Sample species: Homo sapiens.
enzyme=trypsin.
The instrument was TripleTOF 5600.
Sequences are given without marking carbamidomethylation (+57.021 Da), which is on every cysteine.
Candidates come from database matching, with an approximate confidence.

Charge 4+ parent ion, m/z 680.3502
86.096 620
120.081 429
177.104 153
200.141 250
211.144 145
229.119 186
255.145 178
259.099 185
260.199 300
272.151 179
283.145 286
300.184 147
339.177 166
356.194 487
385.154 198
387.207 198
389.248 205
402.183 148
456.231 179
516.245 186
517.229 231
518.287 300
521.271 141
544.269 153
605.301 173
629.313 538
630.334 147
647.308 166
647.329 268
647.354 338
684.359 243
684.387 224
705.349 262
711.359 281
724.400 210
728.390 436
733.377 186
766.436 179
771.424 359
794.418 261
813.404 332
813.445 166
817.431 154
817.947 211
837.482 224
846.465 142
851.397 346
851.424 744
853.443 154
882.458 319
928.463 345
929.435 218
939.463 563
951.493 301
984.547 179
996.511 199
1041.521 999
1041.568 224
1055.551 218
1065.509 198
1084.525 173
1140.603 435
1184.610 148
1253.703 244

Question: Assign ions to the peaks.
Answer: {"260.199": "y2", "389.248": "y3", "518.287": "y4", "647.329": "y5", "851.424": "y7", "1065.509": "y9", "724.400": "y12++", "817.431": "y14++", "939.463": "y16++", "356.194": "b3", "629.313": "b5", "728.390": "b6", "711.359": "b6-NH3", "705.349": "b12-H2O++", "200.141": "a2", "402.183": "LQC internal", "86.096": "immonium L/I", "120.081": "immonium F"}

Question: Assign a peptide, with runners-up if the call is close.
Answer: NLQCLVIDEADRILDVGFEEELK
Posterior probability: 0.99

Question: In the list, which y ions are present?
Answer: y2, y3, y4, y5, y7, y9, y12, y14 and y16.

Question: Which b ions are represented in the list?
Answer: b3, b5 and b6.

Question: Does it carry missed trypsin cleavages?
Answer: 1 missed: after R12.